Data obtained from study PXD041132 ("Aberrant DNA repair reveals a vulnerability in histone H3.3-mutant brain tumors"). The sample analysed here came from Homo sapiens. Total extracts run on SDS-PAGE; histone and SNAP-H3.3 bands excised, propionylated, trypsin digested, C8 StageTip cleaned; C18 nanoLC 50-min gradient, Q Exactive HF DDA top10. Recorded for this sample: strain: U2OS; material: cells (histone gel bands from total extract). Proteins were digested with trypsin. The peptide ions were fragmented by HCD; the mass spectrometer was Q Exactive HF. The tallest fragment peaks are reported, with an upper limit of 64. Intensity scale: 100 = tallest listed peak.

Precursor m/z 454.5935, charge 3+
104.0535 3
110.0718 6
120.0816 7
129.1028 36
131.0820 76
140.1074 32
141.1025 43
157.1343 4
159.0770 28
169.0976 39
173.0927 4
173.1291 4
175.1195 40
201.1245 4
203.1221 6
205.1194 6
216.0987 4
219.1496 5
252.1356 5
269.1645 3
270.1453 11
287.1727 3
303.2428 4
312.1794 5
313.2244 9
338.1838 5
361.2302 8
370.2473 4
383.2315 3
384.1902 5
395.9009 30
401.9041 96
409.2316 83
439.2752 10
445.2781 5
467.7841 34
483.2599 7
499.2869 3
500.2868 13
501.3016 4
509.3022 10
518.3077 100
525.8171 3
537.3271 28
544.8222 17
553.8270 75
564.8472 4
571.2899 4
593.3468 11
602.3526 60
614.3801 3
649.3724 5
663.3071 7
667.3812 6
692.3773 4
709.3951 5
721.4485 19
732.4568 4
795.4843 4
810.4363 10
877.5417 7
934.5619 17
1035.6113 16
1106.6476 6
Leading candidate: SAPATGGVK(prop)KPHR
Reliability: very likely
Chemical formula: C59H100N20O17
Monoisotopic mass: 1360.7575 Da
Observed mass: 1360.759 Da
Order taken from the database: S1-A2, G7-V8
Peak annotations: [(175.1195, "y1"), (312.1794, "y2"), (409.2316, "y3"), (205.1194, "y3++"), (537.3271, "y4"), (269.1645, "y4++"), (721.4485, "y5"), (361.2302, "y5++"), (877.5417, "y7"), (439.2752, "y7++"), (934.5619, "y8"), (467.7841, "y8++"), (1035.6113, "y9"), (518.3077, "y9++"), (1106.6476, "y10"), (553.8270, "y10++"), (602.3526, "y11++"), (401.9041, "y11+++"), (159.0770, "b2"), (509.3022, "y9-H2O++"), (544.8222, "y10-H2O++"), (593.3468, "y11-H2O++"), (131.0820, "a2"), (141.1025, "int AP-CO"), (169.0976, "int AP"), (173.0927, "int AT"), (216.0987, "int TGG"), (252.1356, "int PAT-H2O"), (270.1453, "int PAT"), (313.2244, "int K(prop)K"), (384.1902, "int PATGG"), (483.2599, "int PATGGV"), (110.0718, "H immonium")]